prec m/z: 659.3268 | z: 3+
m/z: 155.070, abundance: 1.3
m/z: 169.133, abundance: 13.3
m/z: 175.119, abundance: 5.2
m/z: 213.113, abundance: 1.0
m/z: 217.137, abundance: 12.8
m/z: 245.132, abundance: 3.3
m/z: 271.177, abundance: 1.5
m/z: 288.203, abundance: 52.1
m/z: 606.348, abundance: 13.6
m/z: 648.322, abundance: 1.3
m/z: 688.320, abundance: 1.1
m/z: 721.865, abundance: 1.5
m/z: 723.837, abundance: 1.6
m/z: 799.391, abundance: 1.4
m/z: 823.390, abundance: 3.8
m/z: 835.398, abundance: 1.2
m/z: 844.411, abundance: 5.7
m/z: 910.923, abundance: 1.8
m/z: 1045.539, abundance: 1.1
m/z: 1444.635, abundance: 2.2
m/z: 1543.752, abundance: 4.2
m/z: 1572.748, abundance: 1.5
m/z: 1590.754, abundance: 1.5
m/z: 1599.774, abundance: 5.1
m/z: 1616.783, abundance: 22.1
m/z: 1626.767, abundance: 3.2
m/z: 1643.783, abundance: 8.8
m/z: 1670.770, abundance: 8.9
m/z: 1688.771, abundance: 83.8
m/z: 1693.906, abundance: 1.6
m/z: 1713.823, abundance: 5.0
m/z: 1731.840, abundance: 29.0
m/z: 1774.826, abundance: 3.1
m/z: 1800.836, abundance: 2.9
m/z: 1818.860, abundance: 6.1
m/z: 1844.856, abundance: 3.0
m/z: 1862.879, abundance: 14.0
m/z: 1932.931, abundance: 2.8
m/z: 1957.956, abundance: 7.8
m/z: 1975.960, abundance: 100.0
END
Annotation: 175.119 = y1 +R, 288.203 = y2 +L, 648.322 = y11 2+, 721.865 = y12 2+ +F, 1543.752 = y13 +T, 1731.840 = y15 +ST, 1862.879 = y16 +M, 245.132 = b2 +LM, 1688.771 = b15, 271.177 = y2-NH3, 1713.823 = y15-H2O, 1844.856 = y16-H2O, 1670.770 = b15-H2O, 217.137 = a2, 1975.960 = p
Peptide call: LMSTTFLVAIC[+57.0215]QAVDLR plus a calcium ion in place of two protons (+37.947 Da), site not determined
Match confidence: very weak, 30%
Next best: none of these, moderate, 70%
Neutral mass: 1974.959 Da

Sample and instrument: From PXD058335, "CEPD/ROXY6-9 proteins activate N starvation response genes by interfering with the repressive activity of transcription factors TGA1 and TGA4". The specimen is from Arabidopsis thaliana. Sample conditions: strain: Col-0; material: root; treatment: biotin 150 µM, 1 h; extract: streptavidin pull-down of biotinylated proteins. The protease here was trypsin. Instrument for these spectra: Q Exactive HF. Where isotope peaks gave a fragment's charge, it was converted to its singly charged m/z.